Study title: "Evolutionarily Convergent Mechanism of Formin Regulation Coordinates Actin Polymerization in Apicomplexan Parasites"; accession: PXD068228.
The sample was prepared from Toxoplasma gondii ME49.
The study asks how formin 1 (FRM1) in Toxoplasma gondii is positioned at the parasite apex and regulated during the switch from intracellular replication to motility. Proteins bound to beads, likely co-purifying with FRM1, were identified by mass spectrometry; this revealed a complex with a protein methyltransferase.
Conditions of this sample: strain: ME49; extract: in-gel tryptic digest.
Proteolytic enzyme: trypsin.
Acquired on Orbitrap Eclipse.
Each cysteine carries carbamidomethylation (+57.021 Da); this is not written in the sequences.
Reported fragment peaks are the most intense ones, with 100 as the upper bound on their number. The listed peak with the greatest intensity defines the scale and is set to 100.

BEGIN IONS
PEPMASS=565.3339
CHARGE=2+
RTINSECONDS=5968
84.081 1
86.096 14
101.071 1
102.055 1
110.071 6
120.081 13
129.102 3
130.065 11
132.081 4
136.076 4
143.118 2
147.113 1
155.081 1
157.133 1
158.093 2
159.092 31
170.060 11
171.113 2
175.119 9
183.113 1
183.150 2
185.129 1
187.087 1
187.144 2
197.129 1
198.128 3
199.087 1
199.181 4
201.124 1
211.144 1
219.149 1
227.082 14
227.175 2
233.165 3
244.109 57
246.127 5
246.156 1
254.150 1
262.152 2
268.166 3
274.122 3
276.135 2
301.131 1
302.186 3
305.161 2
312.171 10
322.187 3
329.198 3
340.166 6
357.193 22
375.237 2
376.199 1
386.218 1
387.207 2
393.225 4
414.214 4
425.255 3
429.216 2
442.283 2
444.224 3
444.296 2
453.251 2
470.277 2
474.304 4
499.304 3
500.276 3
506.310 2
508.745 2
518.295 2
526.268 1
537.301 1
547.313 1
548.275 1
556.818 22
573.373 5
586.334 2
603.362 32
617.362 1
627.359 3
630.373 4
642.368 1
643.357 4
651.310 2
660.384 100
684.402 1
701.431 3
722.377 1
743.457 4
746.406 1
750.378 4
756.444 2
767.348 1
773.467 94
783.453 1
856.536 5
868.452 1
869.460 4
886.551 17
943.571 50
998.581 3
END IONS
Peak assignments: 175.119 -> y1 +R | 322.187 -> y2 +F | 393.225 -> y3 +A | 506.310 -> y4 +L | 603.362 -> y5 +P | 302.186 -> y5 2+ | 660.384 -> y6 +G | 773.467 -> y7 +L | 886.551 -> y8 +L | 943.571 -> y9 +G | 244.109 -> b2 +WG | 357.193 -> b3 +L | 470.277 -> b4 +L | 158.093 -> y1-NH3 | 305.161 -> y2-NH3 | 376.199 -> y3-NH3 | 586.334 -> y5-NH3 | 643.357 -> y6-NH3 | 756.444 -> y7-NH3 | 329.198 -> a3 | 442.283 -> a4 | 556.818 -> prec-NH3 2+ | 143.118 -> int. GL-CO | 155.081 -> int. GP | 157.133 -> int. LA-CO | 171.113 -> int. GL | 183.150 -> int. PL-CO | 185.129 -> int. LA | 199.181 -> int. LL-CO | 211.144 -> int. PL | 227.175 -> int. LL | 268.166 -> int. LGP | 86.096 -> immonium L/I | 120.081 -> immonium F | 159.092 -> immonium W
Interpretation: WGLLGPLAFR [45%]; else WGILGPLAFR [45%]
Mass alone cannot separate the I and L versions.